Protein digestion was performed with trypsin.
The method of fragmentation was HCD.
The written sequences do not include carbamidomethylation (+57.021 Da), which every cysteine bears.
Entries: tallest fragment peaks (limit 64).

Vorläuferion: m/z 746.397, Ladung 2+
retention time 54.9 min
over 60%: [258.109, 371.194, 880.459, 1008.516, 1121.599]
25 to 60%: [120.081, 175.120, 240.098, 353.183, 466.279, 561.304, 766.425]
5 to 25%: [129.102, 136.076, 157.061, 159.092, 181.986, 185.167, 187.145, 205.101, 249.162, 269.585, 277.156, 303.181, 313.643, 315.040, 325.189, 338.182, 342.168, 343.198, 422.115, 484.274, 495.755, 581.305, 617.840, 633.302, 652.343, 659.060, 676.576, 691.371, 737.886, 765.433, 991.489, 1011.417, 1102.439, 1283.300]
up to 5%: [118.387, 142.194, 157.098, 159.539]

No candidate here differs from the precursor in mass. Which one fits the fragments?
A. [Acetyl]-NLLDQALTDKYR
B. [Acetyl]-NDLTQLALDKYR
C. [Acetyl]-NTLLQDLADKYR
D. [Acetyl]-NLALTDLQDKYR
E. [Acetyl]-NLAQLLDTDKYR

Answer: C ([Acetyl]-NTLLQDLADKYR).

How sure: firm
Annotation: immonium Y = 136.076; b(1) = 157.061; y(1) = 175.120; b(2)-H2O = 240.098; b(2) = 258.109; y(2) = 338.182; a(3) = 343.198; b(3)-H2O = 353.183; b(3) = 371.194; y(3) = 466.279; b(4) = 484.274; y(8)-H2O^2 = 495.755; y(9)^2 = 561.304; y(4) = 581.305; y(10)^2 = 617.840; y(5) = 652.343; p-NH3^2 = 737.886; y(6) = 765.433; y(7) = 880.459; y(8)-NH3 = 991.489; y(8) = 1008.516; y(9) = 1121.599